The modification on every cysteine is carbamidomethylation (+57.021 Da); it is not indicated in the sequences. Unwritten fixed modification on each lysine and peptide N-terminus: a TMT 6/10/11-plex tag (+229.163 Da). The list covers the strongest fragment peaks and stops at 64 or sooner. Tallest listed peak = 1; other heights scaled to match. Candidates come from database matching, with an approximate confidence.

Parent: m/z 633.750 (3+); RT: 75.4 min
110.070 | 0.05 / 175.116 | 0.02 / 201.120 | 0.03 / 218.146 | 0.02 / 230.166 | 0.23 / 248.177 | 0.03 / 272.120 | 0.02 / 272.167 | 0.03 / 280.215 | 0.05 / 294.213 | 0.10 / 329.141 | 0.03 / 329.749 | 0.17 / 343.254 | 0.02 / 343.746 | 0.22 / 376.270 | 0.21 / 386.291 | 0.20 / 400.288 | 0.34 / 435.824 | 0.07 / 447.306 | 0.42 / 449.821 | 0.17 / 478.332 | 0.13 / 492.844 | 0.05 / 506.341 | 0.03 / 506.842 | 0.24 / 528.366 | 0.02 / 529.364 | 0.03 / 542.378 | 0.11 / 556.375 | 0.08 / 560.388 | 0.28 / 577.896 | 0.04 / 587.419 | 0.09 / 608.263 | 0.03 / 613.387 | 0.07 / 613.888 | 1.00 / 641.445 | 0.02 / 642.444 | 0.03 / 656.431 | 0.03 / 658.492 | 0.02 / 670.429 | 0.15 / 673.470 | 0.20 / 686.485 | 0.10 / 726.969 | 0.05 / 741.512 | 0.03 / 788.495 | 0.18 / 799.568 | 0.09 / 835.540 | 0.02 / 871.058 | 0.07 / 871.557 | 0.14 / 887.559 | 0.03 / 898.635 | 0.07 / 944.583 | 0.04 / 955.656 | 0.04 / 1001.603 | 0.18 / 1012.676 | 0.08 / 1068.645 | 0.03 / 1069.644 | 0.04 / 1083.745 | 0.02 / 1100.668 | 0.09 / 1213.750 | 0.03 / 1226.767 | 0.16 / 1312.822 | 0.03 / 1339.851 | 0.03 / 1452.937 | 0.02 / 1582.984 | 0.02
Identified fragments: y1 (376.270); y2 (447.306); y3 (560.388); y4 (673.470); y5 (788.495); y6 (887.559); y7 (944.583); y8 (1001.603); y9 (1100.668); y10 (1213.750); y11 (1312.822); b1 (587.419); b1^2 (294.213); b2 (686.485); b2^2 (343.746); b3 (799.568); b3^2 (400.288); b4 (898.635); b4^2 (449.821); b5 (955.656); b5^2 (478.332); b6 (1012.676); b6^2 (506.842); b7^2 (556.375); b8 (1226.767); b8^2 (613.888); b9 (1339.851); b9^2 (670.429); b10 (1452.937); b10^2 (726.969); y3-H2O (542.378); a2 (658.492); GVD internal (272.120); GGVD internal (329.141); cleaved tag (230.166)
Potential peptides:
* KVIVGGVDLLAK | high
Chemical formula: C80[13C]12H162N17[15N]3O21; Theoretical neutral mass: 1898.2537 Da; Intensity explained: 79%; Backbone bonds with an ion: 11 of 11; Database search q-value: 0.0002; From protein: Kinesin-like protein KIF3A (Kif3a, P28741); Residues: 480-491; Protein's organism: Mus musculus; Measured neutral mass: 1898.228 Da; Order taken from the database: none

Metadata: The sample originates from Mus musculus. Recorded for this sample: run type: fraction series; material: striatum; mixed conditions: vehicle + L-dopa and sitagliptin + L-dopa; fraction: fraction 07. Protein digestion was performed with trypsin. Measured on Orbitrap Exploris 240 (HCD).